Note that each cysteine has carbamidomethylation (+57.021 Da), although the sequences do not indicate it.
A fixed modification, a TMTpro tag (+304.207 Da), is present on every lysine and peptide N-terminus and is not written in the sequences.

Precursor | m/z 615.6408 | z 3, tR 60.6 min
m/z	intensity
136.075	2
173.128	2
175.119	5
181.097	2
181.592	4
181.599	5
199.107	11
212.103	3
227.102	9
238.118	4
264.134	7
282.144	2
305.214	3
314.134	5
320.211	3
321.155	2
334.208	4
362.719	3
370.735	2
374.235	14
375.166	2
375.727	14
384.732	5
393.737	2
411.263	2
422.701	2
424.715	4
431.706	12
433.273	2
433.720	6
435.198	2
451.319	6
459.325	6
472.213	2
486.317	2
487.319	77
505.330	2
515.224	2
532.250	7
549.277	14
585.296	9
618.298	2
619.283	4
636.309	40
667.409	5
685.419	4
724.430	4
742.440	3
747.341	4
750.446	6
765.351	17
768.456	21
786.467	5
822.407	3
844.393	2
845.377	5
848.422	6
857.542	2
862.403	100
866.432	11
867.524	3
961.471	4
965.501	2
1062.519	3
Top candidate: S(ph)LPTTVPESPNYR
Assignment confidence: 0.99
PTMs: phosphorylation on S1; Theoretical neutral mass: 1843.9042 Da; Precursor error: -2.0 ppm; Matched intensity: 70%; Cleavages seen: 9 of 12; Source protein: La-related protein 1 (Larp1, Q6ZQ58); Protein's organism: Mus musculus; Residues the ladder does not order: P3-T4, P10-Y12
What each peak is: 862.403 y(7), 487.319 b(2)-H3PO4, 636.309 y(5), 765.351 y(6), 549.277 y(4), 431.706 y(7)++, 866.432 b(5)-H2O, 199.107 PT internal, 227.102 PE internal, 585.296 b(2), 532.250 y(4)-NH3, 786.467 b(5)-H3PO4, 314.134 PES internal, 845.377 y(7)-NH3, 175.119 y(1), 961.471 y(8), 685.419 b(4)-H3PO4, 619.283 y(5)-NH3, 747.341 y(6)-H2O, 305.214 cleaved tag, 212.103 PN internal, 1062.519 y(9), 375.166 PNY internal, 435.198 y(3)-NH3, 422.701 y(7)-H2O++, 181.097 PT-H2O internal, 321.155 y(2)-NH3, 472.213 b(1), 844.393 y(7)-H2O, 618.298 y(5)-H2O, 136.075 immonium Y, 965.501 b(6)-H2O

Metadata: This sample is of Mus musculus origin. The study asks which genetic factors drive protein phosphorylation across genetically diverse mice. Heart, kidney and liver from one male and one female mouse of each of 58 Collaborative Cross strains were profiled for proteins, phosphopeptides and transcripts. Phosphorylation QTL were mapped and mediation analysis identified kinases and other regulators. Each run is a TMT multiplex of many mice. The sample: strain: Collaborative Cross strains (mixed in multiplex); material: heart; treatment: fasted 6 hours; extract: Fe-NTA phosphopeptide enrichment; multiplexed samples: male and female mice of 58 Collaborative Cross strains plus pooled reference. The protease used was trypsin. The experiment used HCD for fragmentation.